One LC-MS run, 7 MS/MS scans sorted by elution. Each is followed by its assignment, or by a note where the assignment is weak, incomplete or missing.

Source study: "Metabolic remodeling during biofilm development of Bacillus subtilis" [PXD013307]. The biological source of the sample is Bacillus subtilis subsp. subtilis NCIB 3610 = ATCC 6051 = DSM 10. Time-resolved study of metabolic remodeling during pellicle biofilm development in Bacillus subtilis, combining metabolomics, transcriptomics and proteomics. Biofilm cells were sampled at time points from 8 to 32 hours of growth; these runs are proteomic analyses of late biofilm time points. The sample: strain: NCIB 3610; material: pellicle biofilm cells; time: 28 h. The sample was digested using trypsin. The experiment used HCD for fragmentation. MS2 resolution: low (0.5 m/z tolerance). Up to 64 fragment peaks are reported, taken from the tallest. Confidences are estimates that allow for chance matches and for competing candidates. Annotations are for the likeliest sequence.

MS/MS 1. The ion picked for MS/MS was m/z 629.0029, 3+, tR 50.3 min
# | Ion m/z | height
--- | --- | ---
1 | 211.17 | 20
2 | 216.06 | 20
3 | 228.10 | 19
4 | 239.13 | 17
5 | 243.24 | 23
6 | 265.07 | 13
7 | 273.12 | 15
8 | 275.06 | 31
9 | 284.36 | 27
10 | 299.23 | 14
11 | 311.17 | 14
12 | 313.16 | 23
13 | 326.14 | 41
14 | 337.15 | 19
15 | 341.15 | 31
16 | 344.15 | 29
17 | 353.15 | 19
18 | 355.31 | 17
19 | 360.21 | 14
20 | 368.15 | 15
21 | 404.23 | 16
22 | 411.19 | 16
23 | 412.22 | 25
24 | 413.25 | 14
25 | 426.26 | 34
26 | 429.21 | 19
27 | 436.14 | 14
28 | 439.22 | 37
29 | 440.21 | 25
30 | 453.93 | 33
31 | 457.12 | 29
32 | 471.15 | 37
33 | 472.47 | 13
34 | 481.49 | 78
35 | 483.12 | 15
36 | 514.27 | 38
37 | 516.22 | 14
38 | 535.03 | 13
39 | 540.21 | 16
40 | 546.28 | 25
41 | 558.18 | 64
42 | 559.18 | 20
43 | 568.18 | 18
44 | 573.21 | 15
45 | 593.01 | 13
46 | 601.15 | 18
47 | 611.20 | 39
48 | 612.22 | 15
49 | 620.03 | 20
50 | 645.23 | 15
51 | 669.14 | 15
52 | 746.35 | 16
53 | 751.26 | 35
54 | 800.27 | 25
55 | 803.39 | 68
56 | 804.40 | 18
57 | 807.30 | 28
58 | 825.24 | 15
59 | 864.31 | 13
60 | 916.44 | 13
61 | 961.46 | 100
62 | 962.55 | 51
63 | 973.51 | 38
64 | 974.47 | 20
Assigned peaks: 751.26 y6, 864.31 y7 +I, 961.46 y8 +P, 481.49 y8++, 275.06 b2 +NC[Carbamidomethyl], 471.15 b4 +PV, 568.18 b5 +P, 825.24 b8 +VGT, 453.93 b9-H2O++, 344.15 a3, 962.55 y8 isotope
Proposed sequence: NC[Carbamidomethyl]PVPVGTVPIYQALEK (fairly confident)
Precursor error: +2.8 ppm

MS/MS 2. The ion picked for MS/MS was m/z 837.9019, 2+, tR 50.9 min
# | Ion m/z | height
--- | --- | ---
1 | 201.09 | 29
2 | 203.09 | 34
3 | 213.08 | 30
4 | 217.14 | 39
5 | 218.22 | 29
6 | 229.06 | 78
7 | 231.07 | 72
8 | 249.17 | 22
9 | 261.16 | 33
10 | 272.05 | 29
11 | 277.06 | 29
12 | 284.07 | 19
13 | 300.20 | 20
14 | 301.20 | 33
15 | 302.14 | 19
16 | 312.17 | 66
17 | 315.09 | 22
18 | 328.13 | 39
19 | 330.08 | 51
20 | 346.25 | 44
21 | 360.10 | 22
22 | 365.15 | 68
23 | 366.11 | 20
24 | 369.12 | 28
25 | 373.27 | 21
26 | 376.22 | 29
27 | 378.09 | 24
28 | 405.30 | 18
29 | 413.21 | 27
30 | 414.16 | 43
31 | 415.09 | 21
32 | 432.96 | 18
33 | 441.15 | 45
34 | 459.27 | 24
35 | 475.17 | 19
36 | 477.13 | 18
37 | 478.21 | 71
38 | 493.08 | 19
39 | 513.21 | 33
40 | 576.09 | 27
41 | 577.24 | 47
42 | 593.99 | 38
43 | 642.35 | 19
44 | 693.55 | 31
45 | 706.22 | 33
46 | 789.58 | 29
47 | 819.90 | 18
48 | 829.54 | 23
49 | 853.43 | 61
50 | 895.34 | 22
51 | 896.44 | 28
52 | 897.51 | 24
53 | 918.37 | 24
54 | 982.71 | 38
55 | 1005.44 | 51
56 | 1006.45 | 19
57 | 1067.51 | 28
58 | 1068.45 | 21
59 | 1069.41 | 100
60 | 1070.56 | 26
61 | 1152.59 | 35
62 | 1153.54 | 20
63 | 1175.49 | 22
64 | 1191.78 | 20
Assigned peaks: 365.15 y3 +M[Oxidation]AK, 478.21 y4 +L, 577.24 y5 +V, 706.22 y6 +E, 853.43 y7 +F, 1069.41 y9 +SE, 229.06 b2 +LD, 330.08 b3 +T, 459.27 b4 +E, 312.17 b3-H2O, 441.15 b4-H2O, 201.09 a2 or y2-NH3, 366.11 y3 isotope, 1070.56 y9 isotope
Proposed sequence: LDTEFSEFEVLM[Oxidation]AK (confident)
Precursor error: +2.0 ppm

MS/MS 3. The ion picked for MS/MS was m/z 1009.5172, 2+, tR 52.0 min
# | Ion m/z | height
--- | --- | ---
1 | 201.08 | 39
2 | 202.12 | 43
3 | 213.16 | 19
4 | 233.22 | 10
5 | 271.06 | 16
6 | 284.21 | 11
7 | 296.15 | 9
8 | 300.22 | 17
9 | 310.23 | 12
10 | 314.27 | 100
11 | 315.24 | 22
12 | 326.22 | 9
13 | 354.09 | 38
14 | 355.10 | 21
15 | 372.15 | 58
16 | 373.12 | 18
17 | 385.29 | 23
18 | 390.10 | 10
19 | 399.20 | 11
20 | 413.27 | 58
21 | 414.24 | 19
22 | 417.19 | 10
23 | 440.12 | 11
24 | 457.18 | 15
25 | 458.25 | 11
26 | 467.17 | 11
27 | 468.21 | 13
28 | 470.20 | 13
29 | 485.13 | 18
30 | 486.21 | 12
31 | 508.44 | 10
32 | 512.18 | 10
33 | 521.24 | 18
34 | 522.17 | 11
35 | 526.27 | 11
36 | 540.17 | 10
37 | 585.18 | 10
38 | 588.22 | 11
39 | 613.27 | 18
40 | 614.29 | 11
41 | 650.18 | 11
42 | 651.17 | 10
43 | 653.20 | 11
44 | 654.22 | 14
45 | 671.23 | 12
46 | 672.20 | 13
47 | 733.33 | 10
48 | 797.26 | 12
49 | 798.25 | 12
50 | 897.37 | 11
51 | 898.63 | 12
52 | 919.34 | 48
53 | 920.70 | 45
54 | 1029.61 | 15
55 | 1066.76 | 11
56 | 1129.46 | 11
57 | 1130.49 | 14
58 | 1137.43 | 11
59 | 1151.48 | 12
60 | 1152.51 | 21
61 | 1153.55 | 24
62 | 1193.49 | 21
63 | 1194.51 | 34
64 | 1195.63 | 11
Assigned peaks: 310.23 y2 +YK, 457.18 y3 +F, 588.22 y4 +M, 919.34 y7 +PPH, 1193.49 y10 +GGC[Carbamidomethyl], 201.08 b2 +TV, 314.27 b3 +L, 413.27 b4 +V, 526.27 b5 +I, 296.15 b3-H2O, 385.29 a4, 414.24 b4 isotope
Proposed sequence: TVLVIADLGGC[Carbamidomethyl]PPHMFYK (confident)
Precursor error: +1.6 ppm

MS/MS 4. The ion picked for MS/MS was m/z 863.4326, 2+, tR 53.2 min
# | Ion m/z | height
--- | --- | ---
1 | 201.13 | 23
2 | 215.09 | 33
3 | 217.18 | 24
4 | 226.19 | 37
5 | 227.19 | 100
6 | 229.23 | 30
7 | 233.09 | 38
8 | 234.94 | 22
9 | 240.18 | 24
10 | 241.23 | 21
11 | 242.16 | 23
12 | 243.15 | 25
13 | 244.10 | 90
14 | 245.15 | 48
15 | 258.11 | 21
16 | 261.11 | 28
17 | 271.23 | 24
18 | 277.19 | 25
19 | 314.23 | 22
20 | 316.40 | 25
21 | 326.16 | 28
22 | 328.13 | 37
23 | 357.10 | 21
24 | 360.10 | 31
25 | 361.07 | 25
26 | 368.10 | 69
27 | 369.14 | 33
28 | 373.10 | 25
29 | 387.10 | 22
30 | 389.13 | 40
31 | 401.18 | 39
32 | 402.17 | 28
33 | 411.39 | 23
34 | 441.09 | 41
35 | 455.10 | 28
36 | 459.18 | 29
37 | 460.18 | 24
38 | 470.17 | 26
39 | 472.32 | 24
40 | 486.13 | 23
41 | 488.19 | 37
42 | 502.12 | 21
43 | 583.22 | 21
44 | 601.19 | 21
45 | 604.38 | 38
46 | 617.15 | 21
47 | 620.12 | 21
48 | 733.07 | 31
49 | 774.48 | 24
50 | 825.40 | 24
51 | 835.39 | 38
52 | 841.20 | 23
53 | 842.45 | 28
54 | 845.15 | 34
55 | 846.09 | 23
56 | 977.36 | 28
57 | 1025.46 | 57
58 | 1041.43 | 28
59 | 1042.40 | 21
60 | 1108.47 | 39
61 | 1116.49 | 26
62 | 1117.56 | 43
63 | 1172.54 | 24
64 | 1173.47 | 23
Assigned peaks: 604.38 y6, 733.07 y7 +E, 1025.46 y9 +YE, 1172.54 y10 +M[Oxidation], 227.19 b2 +LI, 326.16 b3 +V, 441.09 b4 +D
Proposed sequence: LIVDLM[Oxidation]YEEGLAGMR (fairly confident)
Precursor error: +1.7 ppm

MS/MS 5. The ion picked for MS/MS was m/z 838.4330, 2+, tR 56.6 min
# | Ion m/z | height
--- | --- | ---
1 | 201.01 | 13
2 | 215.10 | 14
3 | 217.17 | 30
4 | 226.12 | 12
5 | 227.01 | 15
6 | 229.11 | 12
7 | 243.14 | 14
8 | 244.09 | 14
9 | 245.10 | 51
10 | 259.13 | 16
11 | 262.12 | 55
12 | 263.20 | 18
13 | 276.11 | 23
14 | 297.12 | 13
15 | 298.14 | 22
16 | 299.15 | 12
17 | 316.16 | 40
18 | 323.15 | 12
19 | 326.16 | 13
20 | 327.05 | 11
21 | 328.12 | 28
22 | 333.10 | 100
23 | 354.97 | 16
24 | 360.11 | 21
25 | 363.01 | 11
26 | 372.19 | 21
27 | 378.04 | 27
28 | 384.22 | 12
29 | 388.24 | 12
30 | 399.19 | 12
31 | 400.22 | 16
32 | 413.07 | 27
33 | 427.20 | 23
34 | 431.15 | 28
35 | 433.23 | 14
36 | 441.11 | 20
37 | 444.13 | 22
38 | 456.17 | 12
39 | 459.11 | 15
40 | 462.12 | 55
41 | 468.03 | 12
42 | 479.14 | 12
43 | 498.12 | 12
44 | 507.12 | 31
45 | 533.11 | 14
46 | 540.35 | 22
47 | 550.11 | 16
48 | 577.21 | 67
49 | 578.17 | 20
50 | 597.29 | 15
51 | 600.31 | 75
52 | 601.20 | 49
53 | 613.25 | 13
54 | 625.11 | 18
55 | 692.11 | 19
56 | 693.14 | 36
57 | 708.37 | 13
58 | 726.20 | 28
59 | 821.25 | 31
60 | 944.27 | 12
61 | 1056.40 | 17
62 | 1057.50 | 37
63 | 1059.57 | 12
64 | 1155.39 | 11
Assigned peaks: 276.11 y2 +EK, 333.10 y3 +G, 600.31 y6 +PGI, 1056.40 y10, 259.13 y2-NH3, 316.16 y3-NH3, 1155.39 b11-H2O or y11
Proposed sequence: SAFQSVLDDIPGIGEK (fairly confident)
Precursor error: +3.0 ppm

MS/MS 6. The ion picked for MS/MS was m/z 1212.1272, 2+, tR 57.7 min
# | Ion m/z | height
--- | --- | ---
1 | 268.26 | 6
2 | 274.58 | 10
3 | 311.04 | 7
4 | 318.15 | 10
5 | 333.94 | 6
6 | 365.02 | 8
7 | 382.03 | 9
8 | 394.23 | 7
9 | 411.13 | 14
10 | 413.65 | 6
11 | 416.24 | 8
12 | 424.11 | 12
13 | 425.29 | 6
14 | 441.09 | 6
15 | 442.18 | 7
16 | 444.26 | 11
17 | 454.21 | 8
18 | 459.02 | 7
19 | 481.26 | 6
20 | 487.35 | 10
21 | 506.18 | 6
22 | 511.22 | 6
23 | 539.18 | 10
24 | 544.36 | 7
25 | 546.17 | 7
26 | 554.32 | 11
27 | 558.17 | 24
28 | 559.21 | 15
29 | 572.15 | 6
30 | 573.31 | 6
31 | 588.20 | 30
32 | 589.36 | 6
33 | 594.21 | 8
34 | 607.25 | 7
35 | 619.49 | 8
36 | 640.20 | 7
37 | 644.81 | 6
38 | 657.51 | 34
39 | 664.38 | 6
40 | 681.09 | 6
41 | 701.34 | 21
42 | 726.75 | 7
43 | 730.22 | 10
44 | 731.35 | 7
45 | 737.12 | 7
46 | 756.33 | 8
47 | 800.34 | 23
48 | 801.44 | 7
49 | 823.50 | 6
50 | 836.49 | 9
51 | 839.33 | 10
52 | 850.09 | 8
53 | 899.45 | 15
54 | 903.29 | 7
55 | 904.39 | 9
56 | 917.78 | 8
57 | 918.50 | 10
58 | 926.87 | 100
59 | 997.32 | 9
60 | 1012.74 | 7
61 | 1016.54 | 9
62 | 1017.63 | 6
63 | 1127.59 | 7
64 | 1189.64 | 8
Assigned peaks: 411.13 y3 +HVR, 558.17 y4 +F, 657.51 y5 +V, 756.33 y6 +V, 903.29 y7 +F, 1016.54 y8 +L, 926.87 y18++, 572.15 b6, 839.33 b9 +PGI, 394.23 y3-NH3, 640.20 y5-NH3, 554.32 b6-H2O, 1017.63 y8 isotope
Proposed sequence: LSGQGEPGINGGPAGDLFVVFHVR (fairly confident)
Precursor error: +0.2 ppm

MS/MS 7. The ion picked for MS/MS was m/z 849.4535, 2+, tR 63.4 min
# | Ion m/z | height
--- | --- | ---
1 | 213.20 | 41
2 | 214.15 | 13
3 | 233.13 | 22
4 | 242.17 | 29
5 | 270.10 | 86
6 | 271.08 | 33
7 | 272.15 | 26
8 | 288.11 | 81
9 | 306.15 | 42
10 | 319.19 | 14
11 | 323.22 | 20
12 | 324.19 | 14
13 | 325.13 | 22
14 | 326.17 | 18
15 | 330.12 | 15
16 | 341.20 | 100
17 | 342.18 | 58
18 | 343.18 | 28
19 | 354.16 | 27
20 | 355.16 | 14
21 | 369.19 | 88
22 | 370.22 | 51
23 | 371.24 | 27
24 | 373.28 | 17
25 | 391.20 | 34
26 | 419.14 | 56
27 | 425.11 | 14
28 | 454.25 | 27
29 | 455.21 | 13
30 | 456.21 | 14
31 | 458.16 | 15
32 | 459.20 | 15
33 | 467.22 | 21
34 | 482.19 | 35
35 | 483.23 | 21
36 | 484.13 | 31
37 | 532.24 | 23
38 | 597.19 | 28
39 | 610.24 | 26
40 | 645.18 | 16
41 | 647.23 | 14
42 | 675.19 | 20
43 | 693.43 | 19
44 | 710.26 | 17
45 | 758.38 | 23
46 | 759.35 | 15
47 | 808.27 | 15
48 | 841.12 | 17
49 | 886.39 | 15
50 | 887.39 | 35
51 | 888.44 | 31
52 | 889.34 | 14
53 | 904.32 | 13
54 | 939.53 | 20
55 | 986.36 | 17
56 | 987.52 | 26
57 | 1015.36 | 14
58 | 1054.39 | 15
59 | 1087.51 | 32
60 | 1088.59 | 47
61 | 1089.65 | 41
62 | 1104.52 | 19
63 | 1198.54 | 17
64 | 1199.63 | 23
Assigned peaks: 319.19 y3 +DGK, 675.19 y7, 354.16 b3 +[Gln->pyro-Glu]-QEL, 467.22 b4 +L, 886.39 y9-NH3, 213.20 a2
Proposed sequence: [Gln->pyro-Glu]-QELLQSLEVGSVLDGK (tentative)